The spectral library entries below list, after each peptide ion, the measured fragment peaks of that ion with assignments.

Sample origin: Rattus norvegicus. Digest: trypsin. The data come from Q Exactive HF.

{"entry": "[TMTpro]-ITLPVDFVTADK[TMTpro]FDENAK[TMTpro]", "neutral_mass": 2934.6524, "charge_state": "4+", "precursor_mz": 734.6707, "mzs": [110.071,120.081,136.076,169.134,197.128,201.123,230.170,233.180,235.108,263.103,305.215,312.156,323.225,388.288,390.304,418.299,431.229,451.320,459.224,498.278,501.336,519.347,522.357,588.404,604.436,614.420,619.375,631.429,632.431,636.400,657.426,675.437,695.406,720.422,729.483,743.405,765.443,778.479,788.521,800.557,810.432,828.552,852.459,877.547,880.468,943.579,982.517,1027.537,1090.649,1414.734,1441.812,1459.844,1557.856,1574.868,1585.815,1589.828,1645.905,1688.900,1728.931,1746.953,1846.022,1993.090,2090.099,2108.118], "intensities": [5,24,3,11,5,3,5,4,15,6,9,15,3,8,3,14,8,24,5,3,9,29,11,5,8,18,5,3,100,13,3,4,3,4,8,3,10,4,3,4,3,31,6,6,12,14,5,7,10,5,4,14,10,13,5,6,16,8,7,38,22,6,5,17], "label": ["","immonium F","","PV-CO internal","PV internal","VT internal","","","DF-CO internal","DF internal","cleaved tag","PVD internal","","","a1","b1","","y1","PVDF internal","","b2-H2O","b2","y2","","a3","b3-H2O","y3-NH3","","b3","y3","","","DK[TMTpro]F internal","TADK[TMTpro] internal","b4","","y4","","","a5","DK[TMTpro]FD internal","b5","","","y5","b6","","y6","b7","","","y7","","y8","","","y9","","y10-H2O","y10","y11","y12","y13-H2O","y13"]}
Reliability: almost certain, 99%

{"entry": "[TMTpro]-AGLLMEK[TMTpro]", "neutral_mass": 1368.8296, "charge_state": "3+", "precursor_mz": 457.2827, "mzs": [110.071,119.049,120.081,136.076,175.119,199.181,203.143,217.140,229.118,230.170,232.177,233.180,248.194,251.103,251.204,305.215,322.241,323.225,348.257,359.204,376.252,388.288,405.278,418.299,432.270,433.273,434.256,451.320,452.283,461.304,501.336,503.293,518.362,523.320,529.330,545.354,546.357,551.351,605.271,614.383,618.321,620.337,624.369,659.442,665.395,683.406,710.397,711.400,719.366,774.468,824.484,1395.676,1556.818,1603.855], "intensities": [2,1,2,18,1,2,4,2,1,4,1,3,1,2,1,24,8,1,1,1,2,12,11,2,4,100,4,12,3,2,2,2,12,3,4,2,54,3,1,1,1,1,1,2,1,1,2,54,1,9,9,2,2,2], "label": ["","","","","","","","","","","","","","","","cleaved tag","","","a1","","b1","","a2","","","b2","","y1","","","","","a3","","","","b3","","","","","","","b4","","","","y3","","","y4","","",""]}
Reliability: highly likely, 90%

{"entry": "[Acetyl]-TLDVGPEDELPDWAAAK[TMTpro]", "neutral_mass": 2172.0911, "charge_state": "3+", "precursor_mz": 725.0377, "mzs": [110.071,115.087,116.071,120.081,136.076,144.066,155.082,159.092,175.119,187.108,199.108,201.123,213.087,227.103,229.118,230.170,233.180,239.139,245.077,257.150,284.125,305.215,317.128,323.225,342.130,348.257,354.165,372.177,388.288,399.150,399.167,418.299,443.177,443.250,451.320,470.204,471.173,471.245,510.184,522.357,528.194,541.241,556.262,584.256,591.328,593.394,613.283,623.268,641.279,664.432,804.479,850.510,855.372,951.549,965.538,1052.523,1062.591,1154.524,1175.675,2147.965,2173.097,2738.284,2741.295,2768.297], "intensities": [9,7,9,36,9,19,8,43,11,9,7,11,22,19,75,10,6,61,6,11,19,13,13,7,25,21,10,88,9,13,11,13,6,7,94,12,27,11,7,90,12,6,10,12,8,99,9,6,12,50,17,25,6,9,11,11,100,10,7,6,7,24,52,7], "label": ["","","a1","","","b1","GP internal","immonium W","","","PE-CO internal","LD-CO internal","PD internal","PE internal","LD internal","","","b2-H2O","ED internal","b2","GPE internal","cleaved tag","","","PED internal","","b3-H2O","b3","","GPED internal","PDW internal","","","a4","y1","PDWA internal","PEDE internal","b4","","y2","","PDWAA internal","","PEDEL internal","","y3","","","","y4","","y5","","","y6","","y7","","y8","","parent","","",""]}
Reliability: almost certain, 99%